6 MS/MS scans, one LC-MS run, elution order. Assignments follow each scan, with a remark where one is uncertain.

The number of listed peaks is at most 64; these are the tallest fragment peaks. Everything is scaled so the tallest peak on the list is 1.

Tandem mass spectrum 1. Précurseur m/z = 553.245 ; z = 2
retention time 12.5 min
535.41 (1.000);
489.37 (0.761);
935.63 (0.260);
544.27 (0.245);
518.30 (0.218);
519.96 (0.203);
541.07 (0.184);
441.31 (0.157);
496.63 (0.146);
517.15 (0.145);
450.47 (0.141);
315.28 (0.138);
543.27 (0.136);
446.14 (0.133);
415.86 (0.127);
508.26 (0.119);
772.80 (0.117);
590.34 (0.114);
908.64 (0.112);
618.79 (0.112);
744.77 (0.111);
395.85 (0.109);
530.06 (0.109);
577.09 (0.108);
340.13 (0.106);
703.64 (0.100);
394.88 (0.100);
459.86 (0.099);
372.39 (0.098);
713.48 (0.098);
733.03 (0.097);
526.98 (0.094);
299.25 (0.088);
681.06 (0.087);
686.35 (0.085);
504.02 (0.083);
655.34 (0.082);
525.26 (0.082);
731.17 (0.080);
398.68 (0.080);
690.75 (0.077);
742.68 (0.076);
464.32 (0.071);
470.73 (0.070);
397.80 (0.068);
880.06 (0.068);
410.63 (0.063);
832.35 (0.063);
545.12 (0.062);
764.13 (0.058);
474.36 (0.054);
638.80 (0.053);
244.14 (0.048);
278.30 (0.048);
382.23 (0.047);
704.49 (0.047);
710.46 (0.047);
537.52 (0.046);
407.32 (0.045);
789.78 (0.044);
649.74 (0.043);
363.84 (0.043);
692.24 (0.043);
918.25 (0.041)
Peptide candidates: unidentified

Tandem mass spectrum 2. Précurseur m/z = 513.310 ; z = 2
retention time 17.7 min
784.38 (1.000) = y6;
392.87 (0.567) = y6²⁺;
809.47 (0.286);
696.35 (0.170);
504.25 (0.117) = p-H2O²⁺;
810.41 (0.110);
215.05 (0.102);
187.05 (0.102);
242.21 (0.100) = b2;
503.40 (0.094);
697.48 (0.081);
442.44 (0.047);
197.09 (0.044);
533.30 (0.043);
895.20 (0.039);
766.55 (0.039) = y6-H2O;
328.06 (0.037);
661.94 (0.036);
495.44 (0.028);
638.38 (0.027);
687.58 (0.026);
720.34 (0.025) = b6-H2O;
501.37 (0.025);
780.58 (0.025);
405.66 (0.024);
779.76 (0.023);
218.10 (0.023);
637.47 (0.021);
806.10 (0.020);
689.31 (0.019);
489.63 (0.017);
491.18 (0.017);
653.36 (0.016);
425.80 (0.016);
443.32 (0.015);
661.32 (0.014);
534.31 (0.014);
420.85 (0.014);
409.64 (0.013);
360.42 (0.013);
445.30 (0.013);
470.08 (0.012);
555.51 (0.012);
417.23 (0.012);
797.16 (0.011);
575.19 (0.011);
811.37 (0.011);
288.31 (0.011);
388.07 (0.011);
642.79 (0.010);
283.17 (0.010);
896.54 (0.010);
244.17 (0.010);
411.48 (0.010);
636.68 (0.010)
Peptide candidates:
1) IKSYVFLR	0.65
2) anything else	0.35

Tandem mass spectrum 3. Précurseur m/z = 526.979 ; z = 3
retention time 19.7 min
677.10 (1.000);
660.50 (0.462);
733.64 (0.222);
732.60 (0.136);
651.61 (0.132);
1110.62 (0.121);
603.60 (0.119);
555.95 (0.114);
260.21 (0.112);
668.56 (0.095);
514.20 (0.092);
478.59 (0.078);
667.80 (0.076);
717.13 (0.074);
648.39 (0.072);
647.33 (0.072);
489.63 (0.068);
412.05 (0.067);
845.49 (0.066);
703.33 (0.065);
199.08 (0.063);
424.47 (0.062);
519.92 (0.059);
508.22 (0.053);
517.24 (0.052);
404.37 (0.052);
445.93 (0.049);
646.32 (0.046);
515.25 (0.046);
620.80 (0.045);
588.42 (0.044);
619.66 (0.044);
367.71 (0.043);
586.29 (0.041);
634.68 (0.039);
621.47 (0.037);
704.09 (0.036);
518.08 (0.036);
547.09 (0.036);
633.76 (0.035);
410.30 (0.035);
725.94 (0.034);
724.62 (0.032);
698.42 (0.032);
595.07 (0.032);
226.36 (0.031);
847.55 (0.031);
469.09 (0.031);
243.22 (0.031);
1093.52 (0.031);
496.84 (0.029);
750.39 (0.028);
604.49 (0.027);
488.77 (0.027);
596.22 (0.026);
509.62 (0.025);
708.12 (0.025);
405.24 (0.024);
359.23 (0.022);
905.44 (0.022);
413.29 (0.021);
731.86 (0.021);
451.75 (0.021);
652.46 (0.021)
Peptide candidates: none found

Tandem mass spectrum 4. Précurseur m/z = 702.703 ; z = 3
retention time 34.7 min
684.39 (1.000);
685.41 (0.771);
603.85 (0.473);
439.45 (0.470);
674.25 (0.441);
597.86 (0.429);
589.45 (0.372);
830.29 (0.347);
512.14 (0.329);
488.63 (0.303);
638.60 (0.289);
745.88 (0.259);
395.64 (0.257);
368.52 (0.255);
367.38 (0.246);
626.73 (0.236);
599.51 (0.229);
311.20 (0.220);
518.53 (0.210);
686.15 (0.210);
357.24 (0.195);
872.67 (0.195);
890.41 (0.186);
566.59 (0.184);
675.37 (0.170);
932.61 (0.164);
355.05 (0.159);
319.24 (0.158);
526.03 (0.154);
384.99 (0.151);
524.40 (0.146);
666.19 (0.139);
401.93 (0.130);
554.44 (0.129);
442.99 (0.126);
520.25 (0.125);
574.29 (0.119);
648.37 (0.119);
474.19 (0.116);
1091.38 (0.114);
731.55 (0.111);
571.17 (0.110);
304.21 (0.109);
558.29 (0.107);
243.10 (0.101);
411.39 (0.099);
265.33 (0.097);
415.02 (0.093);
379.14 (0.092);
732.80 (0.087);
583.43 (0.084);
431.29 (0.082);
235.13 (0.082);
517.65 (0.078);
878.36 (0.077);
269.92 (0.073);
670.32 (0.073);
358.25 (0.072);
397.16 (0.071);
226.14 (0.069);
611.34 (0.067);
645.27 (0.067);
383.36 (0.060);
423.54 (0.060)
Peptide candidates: no confident match

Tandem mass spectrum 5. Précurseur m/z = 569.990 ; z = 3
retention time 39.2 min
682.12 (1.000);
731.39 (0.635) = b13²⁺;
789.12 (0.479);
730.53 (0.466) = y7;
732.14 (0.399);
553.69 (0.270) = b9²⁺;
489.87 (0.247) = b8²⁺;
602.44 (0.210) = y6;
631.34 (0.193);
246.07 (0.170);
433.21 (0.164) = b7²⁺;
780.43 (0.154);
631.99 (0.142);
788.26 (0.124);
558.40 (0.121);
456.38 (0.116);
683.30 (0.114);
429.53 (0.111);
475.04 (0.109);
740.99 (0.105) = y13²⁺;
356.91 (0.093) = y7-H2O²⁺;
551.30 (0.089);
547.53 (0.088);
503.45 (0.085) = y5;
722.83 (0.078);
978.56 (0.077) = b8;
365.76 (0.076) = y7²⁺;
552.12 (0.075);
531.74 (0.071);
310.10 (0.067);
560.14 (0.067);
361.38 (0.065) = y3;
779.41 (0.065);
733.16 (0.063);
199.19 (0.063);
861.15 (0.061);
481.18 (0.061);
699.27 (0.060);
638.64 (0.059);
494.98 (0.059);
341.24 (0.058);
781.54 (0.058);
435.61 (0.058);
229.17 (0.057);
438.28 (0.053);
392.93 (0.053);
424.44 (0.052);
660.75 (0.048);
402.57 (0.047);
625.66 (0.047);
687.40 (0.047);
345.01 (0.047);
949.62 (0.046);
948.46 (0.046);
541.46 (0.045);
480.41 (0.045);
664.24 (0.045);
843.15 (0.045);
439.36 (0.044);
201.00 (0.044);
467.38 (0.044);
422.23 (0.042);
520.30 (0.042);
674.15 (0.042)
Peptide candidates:
1) NLHLC[Carbamidomethyl]NLIQVAALTK	0.85
2) anything else	0.15
Calculated monoisotopic mass: 1706.9502 Da | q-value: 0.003 | Stretches of unproven order: N1-L2, H3-L7, T14-K15

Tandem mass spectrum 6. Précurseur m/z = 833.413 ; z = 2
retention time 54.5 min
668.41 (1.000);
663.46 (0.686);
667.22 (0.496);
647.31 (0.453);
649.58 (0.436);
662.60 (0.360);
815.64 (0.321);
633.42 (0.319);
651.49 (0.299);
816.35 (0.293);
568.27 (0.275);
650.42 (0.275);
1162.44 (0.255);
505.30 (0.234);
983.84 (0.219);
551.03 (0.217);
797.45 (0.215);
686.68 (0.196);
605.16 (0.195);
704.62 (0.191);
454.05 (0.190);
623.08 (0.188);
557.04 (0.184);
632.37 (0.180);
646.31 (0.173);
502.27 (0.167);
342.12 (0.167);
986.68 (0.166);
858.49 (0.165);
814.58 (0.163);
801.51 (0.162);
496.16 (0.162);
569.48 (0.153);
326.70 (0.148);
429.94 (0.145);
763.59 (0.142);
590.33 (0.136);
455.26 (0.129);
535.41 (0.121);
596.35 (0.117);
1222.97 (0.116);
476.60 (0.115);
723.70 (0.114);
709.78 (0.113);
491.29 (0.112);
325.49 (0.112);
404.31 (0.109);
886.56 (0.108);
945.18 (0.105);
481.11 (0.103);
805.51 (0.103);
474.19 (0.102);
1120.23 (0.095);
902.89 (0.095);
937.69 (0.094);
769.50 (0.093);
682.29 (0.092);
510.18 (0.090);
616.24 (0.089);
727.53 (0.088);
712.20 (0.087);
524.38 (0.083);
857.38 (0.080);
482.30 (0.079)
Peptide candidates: unassigned

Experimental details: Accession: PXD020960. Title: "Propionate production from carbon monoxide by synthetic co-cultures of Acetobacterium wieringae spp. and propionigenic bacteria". The study covers Acetobacterium wieringae and Anaerotignum neopropionicum DSM 3847. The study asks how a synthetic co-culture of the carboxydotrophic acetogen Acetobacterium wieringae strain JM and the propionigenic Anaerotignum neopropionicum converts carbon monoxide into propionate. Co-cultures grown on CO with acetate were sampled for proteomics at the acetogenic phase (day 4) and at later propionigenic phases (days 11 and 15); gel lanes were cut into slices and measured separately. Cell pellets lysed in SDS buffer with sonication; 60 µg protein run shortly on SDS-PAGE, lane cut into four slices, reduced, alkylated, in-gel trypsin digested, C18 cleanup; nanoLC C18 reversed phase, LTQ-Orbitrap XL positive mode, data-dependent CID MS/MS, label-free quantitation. Proteins were digested with trypsin. Fragmented using CID. The fragment scans are low resolution (about ±0.5 m/z).